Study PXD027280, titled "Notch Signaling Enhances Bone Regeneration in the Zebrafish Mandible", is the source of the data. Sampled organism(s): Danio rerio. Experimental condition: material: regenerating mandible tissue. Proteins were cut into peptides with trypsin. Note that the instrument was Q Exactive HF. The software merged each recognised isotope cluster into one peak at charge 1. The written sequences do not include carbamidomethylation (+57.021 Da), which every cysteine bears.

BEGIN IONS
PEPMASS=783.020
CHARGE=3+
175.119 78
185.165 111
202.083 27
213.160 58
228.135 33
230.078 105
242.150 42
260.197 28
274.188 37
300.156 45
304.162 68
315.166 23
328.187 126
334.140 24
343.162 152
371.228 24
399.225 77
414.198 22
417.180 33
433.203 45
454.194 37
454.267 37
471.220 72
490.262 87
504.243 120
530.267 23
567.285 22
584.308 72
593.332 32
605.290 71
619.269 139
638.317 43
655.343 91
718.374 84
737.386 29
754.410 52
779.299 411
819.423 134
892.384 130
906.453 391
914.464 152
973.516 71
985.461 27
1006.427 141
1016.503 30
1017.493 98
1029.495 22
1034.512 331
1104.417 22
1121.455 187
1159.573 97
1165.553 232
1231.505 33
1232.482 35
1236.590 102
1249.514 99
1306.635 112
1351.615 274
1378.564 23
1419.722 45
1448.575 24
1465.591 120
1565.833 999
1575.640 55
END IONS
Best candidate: NDLQLAVQSEQDNLCDAEER
Conf.: 99%
Other contenders: none close
Calculated mass: 2346.0394 Da
Explained intensity: 36%
Backbone bonds with an ion: 18 of 19
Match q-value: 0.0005
Protein: Myosin-7 (LOC100329748, A0AC58ISS6)
Taxon: Danio rerio
Measured neutral mass: 2346.038 Da
Order not shown by the fragments: N1-D2
Fragment ions:
175.119  y1
202.083  a2
230.078  b2
304.162  y2
315.166  a3
343.162  b3
433.203  y3
454.194  b4-17
471.220  b4
504.243  y4
584.308  b5
619.269  y5
638.317  b6-17
655.343  b6
737.386  b7-17
754.410  b7
779.299  y6
892.384  y7
1006.427  y8
1121.455  y9
1231.505  y10-18
1232.482  y10-17
1249.514  y10
1378.564  y11
1465.591  y12
1575.640  y13-18